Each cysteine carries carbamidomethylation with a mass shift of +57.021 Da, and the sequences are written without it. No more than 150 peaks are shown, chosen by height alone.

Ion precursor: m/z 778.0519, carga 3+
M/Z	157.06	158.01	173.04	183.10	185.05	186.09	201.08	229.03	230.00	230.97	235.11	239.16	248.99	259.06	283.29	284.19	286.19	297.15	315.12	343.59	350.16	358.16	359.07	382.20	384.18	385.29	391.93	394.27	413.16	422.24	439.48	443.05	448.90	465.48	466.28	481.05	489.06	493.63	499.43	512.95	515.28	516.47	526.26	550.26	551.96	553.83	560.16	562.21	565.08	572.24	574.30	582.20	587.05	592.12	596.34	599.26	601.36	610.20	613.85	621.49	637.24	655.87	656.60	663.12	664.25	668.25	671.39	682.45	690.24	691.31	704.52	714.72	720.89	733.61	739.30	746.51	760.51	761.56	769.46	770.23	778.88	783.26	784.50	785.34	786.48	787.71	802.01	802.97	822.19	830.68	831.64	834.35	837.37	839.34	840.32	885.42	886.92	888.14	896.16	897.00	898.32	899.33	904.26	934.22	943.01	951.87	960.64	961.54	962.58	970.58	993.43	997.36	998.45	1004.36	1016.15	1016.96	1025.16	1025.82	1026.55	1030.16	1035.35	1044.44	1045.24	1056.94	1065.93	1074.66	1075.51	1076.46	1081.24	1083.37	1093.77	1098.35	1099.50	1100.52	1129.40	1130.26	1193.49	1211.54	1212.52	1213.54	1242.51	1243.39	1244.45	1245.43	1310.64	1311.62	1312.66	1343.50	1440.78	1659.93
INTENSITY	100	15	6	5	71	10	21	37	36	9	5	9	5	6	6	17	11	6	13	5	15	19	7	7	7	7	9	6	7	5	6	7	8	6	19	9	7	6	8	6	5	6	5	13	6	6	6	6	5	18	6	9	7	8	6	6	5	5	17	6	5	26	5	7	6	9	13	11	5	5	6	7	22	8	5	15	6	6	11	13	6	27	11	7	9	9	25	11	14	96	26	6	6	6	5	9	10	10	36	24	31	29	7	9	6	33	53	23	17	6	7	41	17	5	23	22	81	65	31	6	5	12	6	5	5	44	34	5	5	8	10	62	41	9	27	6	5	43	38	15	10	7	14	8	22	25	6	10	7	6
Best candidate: ALVEEMGYEVLTVDTSEYRK, 99%
Modified residues: none
Calculated mass: 2331.1304 Da
Cleavages seen: 14 of 19
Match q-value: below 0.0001
Taxon: Filifactor alocis
What each peak is: a2 = 157.06 | y14(2+) = 830.68 | y17(2+) = 1025.16 | b2 = 185.05 | y9 = 1098.35 | y16(2+) = 960.64 | y18(2+) = 1074.66 | y10 = 1211.54 | y9 iso1 = 1099.50 | y8 = 997.36 | y10 iso1 = 1212.52 | y15(2+) = 896.16 | y7 = 898.32 | y6 = 783.26 | y11(2+) = 655.87 | y13(2+) = 802.01 | y11 = 1310.64 | y3 = 466.28 | y8 iso1 = 998.45 | b3 = 284.19 | y15-H2O(2+) = 886.92 | b19(2+) = 1093.77 | b12(2+) = 668.25 | b4 = 413.16 | b9-H2O = 1004.36 | y10-H2O = 1193.49

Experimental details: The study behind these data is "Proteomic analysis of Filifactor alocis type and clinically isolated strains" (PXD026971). The biological source of the sample is Filifactor alocis. The sample: material: cells; medium: fastidious anaerobe agar; time: 3 days; extract: tryptic digest (PreOmics iST). Peptides were produced with trypsin as the protease. The mass spectrometer used was Orbitrap Fusion, with HCD as the fragmentation method. Fragment tolerance: 0.5 m/z.